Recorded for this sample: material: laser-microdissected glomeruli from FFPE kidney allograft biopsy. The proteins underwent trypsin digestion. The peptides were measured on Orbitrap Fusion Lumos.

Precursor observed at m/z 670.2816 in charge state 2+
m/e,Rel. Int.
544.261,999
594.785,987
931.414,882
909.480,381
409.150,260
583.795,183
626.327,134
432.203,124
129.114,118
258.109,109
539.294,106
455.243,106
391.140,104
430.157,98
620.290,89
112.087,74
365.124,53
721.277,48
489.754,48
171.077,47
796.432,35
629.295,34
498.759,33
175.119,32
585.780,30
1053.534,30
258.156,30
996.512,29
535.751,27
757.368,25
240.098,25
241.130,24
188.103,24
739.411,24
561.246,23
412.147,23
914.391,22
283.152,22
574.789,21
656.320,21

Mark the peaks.
| m/z | ion |
|---|---|
| 175.119 | y(1) +R |
| 432.203 | y(3) +PC(+57.02) |
| 561.246 | y(4) +E |
| 721.277 | y(5) +C(+57.02) |
| 931.414 | y(7) +PI |
| 544.261 | y(8)^2+ +R |
| 594.785 | y(9)^2+ +T |
| 409.150 | b(3) +C(+47.98)TR |
| 914.391 | y(7)-NH3 |
| 535.751 | y(8)-NH3^2+ |
| 585.780 | y(9)-H2O^2+ |
| 391.140 | b(3)-H2O |
| 258.156 | internal TR |
| 112.087 | imm R-NH3 |
| 129.114 | imm R |

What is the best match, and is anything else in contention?
1. C(+47.98)TRPIC(+57.02)EPC(+57.02)R | fairly confident

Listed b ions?
b3.

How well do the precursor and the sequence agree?
Theory gives m/z 670.2812; the error is then +0.6 ppm.